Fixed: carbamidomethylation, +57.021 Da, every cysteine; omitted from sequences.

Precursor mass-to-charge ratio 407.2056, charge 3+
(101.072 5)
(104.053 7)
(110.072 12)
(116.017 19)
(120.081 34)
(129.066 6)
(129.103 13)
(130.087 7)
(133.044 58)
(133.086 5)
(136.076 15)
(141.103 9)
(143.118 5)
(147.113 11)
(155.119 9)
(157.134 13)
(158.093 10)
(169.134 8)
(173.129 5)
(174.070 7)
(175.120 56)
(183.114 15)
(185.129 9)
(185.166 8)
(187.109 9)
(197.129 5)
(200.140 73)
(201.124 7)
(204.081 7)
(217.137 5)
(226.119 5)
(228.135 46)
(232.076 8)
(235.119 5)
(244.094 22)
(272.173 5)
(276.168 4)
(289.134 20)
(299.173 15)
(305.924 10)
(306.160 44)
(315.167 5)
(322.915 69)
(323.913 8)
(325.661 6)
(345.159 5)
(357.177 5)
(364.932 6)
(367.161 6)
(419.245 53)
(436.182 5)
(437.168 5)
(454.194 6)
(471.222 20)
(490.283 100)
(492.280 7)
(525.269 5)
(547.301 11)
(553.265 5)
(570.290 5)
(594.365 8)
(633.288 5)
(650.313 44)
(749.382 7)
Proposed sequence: NLAGDVCAIMR (confidence 99%)
Modifications: only the fixed ones; Bond coverage: 8 of 10; Protein: SWI/SNF complex subunit SMARCC2 (SMARCC2, Q8TAQ2); Protein positions: 489-499; Protein's organism: Homo sapiens; Order taken from the database: N1-L2, G4-D5
Identified fragments: y1 at 175.120, y2 at 306.160, y3 at 419.245, y4 at 490.283, y5 at 650.313, y5 2+ at 325.661, y6 at 749.382, b2 at 228.135, b3 at 299.173, b5 at 471.222, b6 at 570.290, y1-NH3 at 158.093, y2-NH3 at 289.134, y5-NH3 at 633.288, b5-NH3 at 454.194, b6-NH3 at 553.265, a2 at 200.140, AG-CO internal at 101.072, AG internal at 129.066, LA-CO internal at 157.134, LA internal at 185.129, CA-CO internal at 204.081, CA internal at 232.076, AGD internal at 244.094, CAI internal at 345.159, LAGD internal at 357.177, imm(M) at 104.053, imm(C(cam)) at 133.044

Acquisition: Taxonomy: Homo sapiens. Conditions of this sample: material: colorectal tissue, microdissected cells (FFPE); clinical group: cancer. The digest was prepared with trypsin. The peptide ions were fragmented by HCD.